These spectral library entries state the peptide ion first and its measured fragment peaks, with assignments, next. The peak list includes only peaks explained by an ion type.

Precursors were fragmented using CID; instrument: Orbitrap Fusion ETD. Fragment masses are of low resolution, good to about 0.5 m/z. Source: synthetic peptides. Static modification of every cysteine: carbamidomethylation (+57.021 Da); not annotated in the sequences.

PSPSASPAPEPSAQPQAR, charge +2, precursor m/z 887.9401
```
pk 422.15 8 b5-18
pk 471.24 10 y4
pk 509.16 10 b6-18
pk 527.24 7 b6
pk 599.41 6 y5
pk 606.31 11 b7-18
pk 624.85 10 y12^2
pk 677.35 15 b8-18
pk 678.18 8 b8-18 iso1
pk 695.29 8 b8
pk 774.32 16 b9-18
pk 796.01 100 y16^2
pk 839.55 21 y17^2
pk 854.53 32 y8
pk 878.92 49 precursor-18^2
pk 903.28 8 b10-18
pk 921.51 15 b10
pk 1080.47 44 y10
pk 1081.56 8 y10 iso1
pk 1248.58 77 y12
pk 1249.66 18 y12 iso1
pk 1304.70 9 b14
pk 1335.62 23 y13
pk 1336.71 6 y13 iso1
pk 1406.64 6 y14
pk 1600.88 6 b17
```
How sure: confident

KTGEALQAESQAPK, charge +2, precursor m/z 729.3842
```
pk 226.14 6 y2-18
pk 244.09 18 y2
pk 315.21 10 y3
pk 398.25 6 b4-18
pk 487.31 8 b5
pk 530.30 29 y5
pk 531.29 7 y5 iso1
pk 582.39 6 b6-18
pk 600.31 17 b6
pk 601.48 7 b6 iso1
pk 659.33 14 y6
pk 665.41 12 y13^2
pk 711.42 31 b7-17
pk 712.33 39 y7-18
pk 720.63 100 precursor-18^2
pk 799.41 7 b8
pk 841.42 9 y8-17
pk 842.42 5 y8-17 iso1
pk 858.43 27 y8
pk 859.44 10 y8 iso1
pk 928.49 15 b9
pk 929.53 7 b9 iso1
pk 971.49 16 y9
pk 972.54 11 y9 iso1
pk 1042.53 22 y10
pk 1043.55 14 y10 iso1
pk 1143.54 6 b11
pk 1196.57 6 b12-18
pk 1197.57 6 b12-17
pk 1214.64 38 b12
pk 1215.56 29 b12 iso1
pk 1228.60 16 y12
pk 1229.57 11 y12 iso1
pk 1312.70 5 y13-17
pk 1329.66 16 y13
```
How sure: confident

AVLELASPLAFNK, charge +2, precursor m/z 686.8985
```
pk 261.11 14 y2
pk 408.23 31 y3
pk 413.27 18 b4
pk 479.29 19 y4
pk 526.28 32 b5
pk 574.33 15 y5-18
pk 597.32 70 b6
pk 598.31 28 b6 iso1
pk 601.82 26 y11^2
pk 666.42 38 b7-18
pk 678.12 100 precursor-18^2
pk 759.45 13 y7-17
pk 776.46 88 y7
pk 777.45 43 y7 iso1
pk 829.46 14 y8-18
pk 847.49 55 y8
pk 894.49 15 b9
pk 960.53 23 y9
pk 961.56 17 y9 iso1
pk 965.55 24 b10
pk 1089.55 16 y10
pk 1112.65 22 b11
pk 1113.58 15 b11 iso1
```
How sure: confident